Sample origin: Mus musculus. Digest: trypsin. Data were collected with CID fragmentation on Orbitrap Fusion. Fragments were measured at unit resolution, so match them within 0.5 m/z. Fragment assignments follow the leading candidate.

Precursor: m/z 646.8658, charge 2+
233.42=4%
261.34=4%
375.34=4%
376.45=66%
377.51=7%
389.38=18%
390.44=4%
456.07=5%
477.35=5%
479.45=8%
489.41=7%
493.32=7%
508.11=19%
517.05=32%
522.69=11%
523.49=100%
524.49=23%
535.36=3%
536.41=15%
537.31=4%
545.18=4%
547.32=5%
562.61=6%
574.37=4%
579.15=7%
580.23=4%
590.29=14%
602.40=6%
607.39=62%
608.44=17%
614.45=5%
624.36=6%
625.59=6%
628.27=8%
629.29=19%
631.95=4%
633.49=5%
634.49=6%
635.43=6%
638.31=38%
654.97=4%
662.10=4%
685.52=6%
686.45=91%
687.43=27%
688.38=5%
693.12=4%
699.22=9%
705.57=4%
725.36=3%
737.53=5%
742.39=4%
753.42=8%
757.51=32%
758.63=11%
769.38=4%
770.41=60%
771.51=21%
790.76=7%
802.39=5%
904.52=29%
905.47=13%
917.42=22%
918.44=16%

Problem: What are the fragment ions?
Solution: 376.45 y1 | 523.49 y2 | 686.45 y3 | 757.51 y4 | 904.52 y5 | 517.05 y6^2 | 261.34 b2 | 389.38 b3 | 536.41 b4 | 607.39 b5 | 770.41 b6 | 917.42 b7 | 590.29 b5-NH3 | 753.42 b6-NH3 | 638.31 precursor-H2O^2 | 377.51 y1 iso1 | 390.44 b3 iso1 | 524.49 y2 iso1 | 537.31 b4 iso1 | 608.44 b5 iso1 | 687.43 y3 iso1 | 758.63 y4 iso1 | 771.51 b6 iso1 | 905.47 y5 iso1 | 918.44 b7 iso1

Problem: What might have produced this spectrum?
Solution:
  FLQFAYFK[TMT6plex] (99%)

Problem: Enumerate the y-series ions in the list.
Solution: y1, y2, y3, y4, y5 and y6.

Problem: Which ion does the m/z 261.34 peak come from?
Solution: Ion b2 is the peak at m/z 261.34: the first 2 residues (FL), charge 1+.